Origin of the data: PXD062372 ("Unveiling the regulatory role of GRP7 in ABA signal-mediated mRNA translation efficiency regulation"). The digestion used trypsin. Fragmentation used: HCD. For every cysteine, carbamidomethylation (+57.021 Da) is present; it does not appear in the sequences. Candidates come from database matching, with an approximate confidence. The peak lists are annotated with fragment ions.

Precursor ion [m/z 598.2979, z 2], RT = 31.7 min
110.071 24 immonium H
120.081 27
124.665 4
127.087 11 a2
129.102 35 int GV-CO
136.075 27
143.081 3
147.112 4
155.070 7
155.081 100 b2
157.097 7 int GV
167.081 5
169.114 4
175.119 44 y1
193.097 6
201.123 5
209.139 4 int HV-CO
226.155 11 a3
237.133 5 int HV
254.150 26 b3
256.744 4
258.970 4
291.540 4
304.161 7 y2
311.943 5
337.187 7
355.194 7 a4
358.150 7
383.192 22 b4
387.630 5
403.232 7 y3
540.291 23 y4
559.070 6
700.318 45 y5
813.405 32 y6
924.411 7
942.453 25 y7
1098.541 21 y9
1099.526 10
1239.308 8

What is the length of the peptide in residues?
10 residues in total.

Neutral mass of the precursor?
Neutral mass = 2 × (m/z − 1.00728) = 1194.581 Da.

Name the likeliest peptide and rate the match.
- PGVELCHVER (99%)

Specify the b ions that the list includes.
b2, b3 and b4.